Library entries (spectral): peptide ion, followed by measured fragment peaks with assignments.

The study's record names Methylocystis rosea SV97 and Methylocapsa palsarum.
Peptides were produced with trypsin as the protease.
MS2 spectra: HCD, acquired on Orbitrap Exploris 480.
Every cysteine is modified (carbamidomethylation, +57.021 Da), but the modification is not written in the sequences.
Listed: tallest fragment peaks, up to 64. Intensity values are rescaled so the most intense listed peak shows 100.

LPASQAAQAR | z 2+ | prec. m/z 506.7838
[
110.072	3%
126.056	1%
129.103	3%
131.082	2% internal AS-CO
136.076	1%
141.103	12% internal PA-CO
149.046	3%
159.077	1% internal AS
167.056	2%
167.094	2%
169.098	18% internal PA
175.120	5% y1
183.150	16% a2
211.145	17% b2
216.099	2% internal SQ
230.151	3%
238.121	1% internal PAS-H2O
246.157	2% y2
256.131	6% internal PAS
282.183	6% b3
299.064	1%
301.060	2%
302.062	2%
357.192	1% y3-NH3
366.186	2%
369.216	2% b4
374.217	3% y3
384.191	4% internal PASQ
400.987	2%
401.716	1% y8 2+
401.987	5%
418.037	2%
418.992	3%
419.998	8%
420.996	7%
441.235	12% y9-H2O 2+
445.254	11% y4
450.241	100% y9 2+
455.231	3% internal PASQA
456.240	1%
461.250	1%
467.767	1%
497.275	1% b5
497.776	3% p-H2O 2+
498.272	3% p-NH3 2+
498.766	2%
516.292	19% y5
524.770	1%
574.334	1%
627.324	2% y6-NH3
631.837	2%
644.351	14% y6
687.419	1%
704.361	1%
713.366	1% y7-H2O
714.358	2% y7-NH3
731.214	1%
731.384	41% y7
784.416	2% y8-H2O
785.402	2% y8-NH3
802.421	53% y8
899.474	17% y9
911.484	4%
940.493	2%
]
Reliability: 99%

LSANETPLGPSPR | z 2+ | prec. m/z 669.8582
[
173.130	7% a2
178.054	8%
183.114	9% b2-H2O
201.125	13% b2
209.132	5%
254.151	9% b3-H2O
272.173	5% y2
273.125	5%
283.141	19%
343.017	8%
345.146	4% internal NET
351.206	4%
361.023	5%
362.214	6% y7 2+
379.198	6%
391.585	4%
396.227	4%
402.162	5%
456.259	8% y4
470.235	5%
498.230	4% b5-NH3
513.284	19% y5
515.255	5% b5
599.271	4% b6-NH3
604.297	4%
645.300	15%
652.308	15%
661.348	5% p-NH3 2+
723.420	100% y7
723.560	3%
824.468	31% y8
935.519	4% y9-H2O
953.516	14% y9
969.506	5%
1067.560	15% y10
1138.602	14% y11
1139.583	8%
1225.620	8% y12
]
Reliability: 99%